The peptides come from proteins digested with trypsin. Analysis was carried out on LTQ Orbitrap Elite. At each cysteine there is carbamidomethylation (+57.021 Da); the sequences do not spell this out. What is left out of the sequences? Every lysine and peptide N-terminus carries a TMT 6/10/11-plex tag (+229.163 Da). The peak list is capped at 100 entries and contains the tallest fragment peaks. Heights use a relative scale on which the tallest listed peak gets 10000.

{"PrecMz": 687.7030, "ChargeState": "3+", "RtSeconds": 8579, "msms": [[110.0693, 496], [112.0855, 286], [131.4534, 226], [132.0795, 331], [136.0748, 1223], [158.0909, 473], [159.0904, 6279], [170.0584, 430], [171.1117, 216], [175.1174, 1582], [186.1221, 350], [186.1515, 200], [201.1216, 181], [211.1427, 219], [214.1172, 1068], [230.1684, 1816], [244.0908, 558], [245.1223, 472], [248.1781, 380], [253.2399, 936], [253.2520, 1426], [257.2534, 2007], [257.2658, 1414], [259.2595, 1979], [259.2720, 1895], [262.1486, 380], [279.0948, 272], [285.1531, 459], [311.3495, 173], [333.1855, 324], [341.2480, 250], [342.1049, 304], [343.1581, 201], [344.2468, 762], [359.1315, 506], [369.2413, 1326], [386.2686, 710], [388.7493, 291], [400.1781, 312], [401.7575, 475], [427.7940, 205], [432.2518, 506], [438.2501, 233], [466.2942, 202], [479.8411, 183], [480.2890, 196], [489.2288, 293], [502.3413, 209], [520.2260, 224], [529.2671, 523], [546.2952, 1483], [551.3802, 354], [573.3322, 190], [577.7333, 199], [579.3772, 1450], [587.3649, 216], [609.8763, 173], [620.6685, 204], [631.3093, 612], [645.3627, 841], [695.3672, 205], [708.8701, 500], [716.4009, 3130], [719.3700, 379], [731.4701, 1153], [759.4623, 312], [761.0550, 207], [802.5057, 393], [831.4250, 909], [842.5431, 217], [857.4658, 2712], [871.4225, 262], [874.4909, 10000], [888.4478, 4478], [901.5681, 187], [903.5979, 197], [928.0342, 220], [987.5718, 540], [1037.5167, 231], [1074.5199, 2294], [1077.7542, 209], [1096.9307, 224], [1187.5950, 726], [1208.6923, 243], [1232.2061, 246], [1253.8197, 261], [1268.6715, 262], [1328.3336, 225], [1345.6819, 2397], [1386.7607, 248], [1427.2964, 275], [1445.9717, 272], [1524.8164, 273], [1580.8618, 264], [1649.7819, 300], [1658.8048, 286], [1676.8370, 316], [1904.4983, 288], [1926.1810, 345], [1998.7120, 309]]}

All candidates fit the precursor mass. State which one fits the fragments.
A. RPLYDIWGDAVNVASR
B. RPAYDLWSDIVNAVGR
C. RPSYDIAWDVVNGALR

Candidate A. Totals of matched b and y ions: 16 for A, 2 for B and 2 for C.

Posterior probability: 0.99
Ion assignments: 874.49 b5, 159.09 imm W, 888.45 y9, 716.40 y7, 857.47 b5-17, 1074.52 y10, 230.17 tag ion, 175.12 y1, 546.30 y5, 579.38 b3-17, 136.07 imm Y, 731.47 a4, 214.12 VN internal, 831.43 y8, 645.36 y6, 1187.60 y11, 386.27 b1, 244.09 GDA internal, 987.57 b6, 529.27 y5-17, 432.25 y4, 359.13 WGD internal, 708.87 b10^2, 158.09 y1-17, 245.12 y2-17, 285.15 AVN internal, 262.15 y2, 186.12 VN-28 internal, 333.19 y3, 759.46 b4, 400.18 DAVN internal, 489.23 PLYD internal, 112.09 imm R-17, 1658.80 y15-17, 279.09 YD internal, 871.42 y9-17, 211.14 PL internal, 171.11 AV internal, 466.29 b2-17, 343.16 GDAV internal